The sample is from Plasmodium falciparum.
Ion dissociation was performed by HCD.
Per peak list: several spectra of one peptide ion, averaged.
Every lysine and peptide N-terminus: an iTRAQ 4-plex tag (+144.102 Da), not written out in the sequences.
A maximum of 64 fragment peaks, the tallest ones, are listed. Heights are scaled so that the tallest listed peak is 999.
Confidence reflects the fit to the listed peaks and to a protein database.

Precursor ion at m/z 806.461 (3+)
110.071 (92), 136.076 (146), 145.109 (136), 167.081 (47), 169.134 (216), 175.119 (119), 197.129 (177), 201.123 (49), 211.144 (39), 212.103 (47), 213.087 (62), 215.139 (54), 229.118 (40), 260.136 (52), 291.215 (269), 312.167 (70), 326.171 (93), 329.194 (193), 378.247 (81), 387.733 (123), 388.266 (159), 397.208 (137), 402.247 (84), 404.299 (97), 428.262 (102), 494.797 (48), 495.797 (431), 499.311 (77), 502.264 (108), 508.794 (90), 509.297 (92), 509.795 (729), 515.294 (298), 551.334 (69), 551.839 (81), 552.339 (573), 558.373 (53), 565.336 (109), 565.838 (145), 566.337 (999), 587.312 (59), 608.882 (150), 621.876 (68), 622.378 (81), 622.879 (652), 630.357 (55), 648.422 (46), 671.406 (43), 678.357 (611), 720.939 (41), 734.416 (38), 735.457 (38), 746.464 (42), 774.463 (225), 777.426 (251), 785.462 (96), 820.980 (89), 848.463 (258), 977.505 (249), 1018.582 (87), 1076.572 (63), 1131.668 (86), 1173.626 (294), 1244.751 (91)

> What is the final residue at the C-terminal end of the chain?
Arginine, R.

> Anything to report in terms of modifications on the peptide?
None.

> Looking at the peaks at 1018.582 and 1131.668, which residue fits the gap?
Between the peaks lies a gap of 113.086, matching leucine or isoleucine (L/I), for which the residue mass is 113.084.

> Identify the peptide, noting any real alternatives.
DLEKPFLLPVEAVYSVPGR, confident, 99%

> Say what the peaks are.
* 136.08 = Imm-Y
* 145.11 = cleaved tag
* 169.13 = PV-28 internal
* 175.12 = y1
* 197.13 = PV internal
* 201.12 = VE-28 internal
* 211.14 = LP internal
* 229.12 = VE internal
* 260.14 = b1
* 312.17 = y3-17
* 326.17 = PVE internal
* 329.19 = y3
* 387.73 = b4(2+)
* 397.21 = PVEA internal
* 402.25 = EK internal
* 428.26 = y4
* 502.26 = b3
* 509.80 = b6(2+)
* 515.29 = y5
* 566.34 = b7(2+)
* 587.31 = y11(2+)
* 622.88 = b8(2+)
* 671.41 = b9(2+)
* 678.36 = y6
* 720.94 = b10(2+)
* 746.46 = a4
* 774.46 = b4
* 777.43 = y7
* 785.46 = b11(2+)
* 820.98 = b12(2+)
* 848.46 = y8
* 977.51 = y9
* 1018.58 = b6
* 1076.57 = y10
* 1131.67 = b7
* 1173.63 = y11
* 1244.75 = b8

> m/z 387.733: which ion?
The annotation at m/z 387.733 is b4(2+), which stands for the first 4 residues (DLEK), charge 2+.

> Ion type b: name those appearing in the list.
b1, b3, b4, b6, b7, b8, b9, b10, b11 and b12.

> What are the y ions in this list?
y1, y3, y4, y5, y6, y7, y8, y9, y10 and y11.